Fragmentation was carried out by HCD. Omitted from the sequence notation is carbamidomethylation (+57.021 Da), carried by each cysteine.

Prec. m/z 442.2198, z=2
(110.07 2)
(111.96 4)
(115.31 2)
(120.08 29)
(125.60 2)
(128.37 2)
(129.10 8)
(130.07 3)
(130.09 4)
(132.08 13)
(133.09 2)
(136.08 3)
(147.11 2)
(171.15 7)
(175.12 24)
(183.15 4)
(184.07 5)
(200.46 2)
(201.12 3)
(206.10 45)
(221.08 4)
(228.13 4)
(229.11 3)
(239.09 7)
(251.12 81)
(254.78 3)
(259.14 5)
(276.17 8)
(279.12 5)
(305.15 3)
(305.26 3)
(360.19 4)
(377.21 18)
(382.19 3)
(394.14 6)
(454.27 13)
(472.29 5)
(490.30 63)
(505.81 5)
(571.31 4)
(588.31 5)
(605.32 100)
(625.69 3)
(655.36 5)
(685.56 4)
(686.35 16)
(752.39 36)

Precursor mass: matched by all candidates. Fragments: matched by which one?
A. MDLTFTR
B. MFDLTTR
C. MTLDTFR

B. Matching the b and y ions to the spectrum gives 3 for A, 8 for B and 2 for C.

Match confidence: 99%
Assignments:
175.12 → y1
276.17 → y2
377.21 → y3
490.30 → y4
605.32 → y5
752.39 → y6
279.12 → b2
394.14 → b3
259.14 → y2-17
360.19 → y3-17
472.29 → y4-18
251.12 → a2
120.08 → Imm-F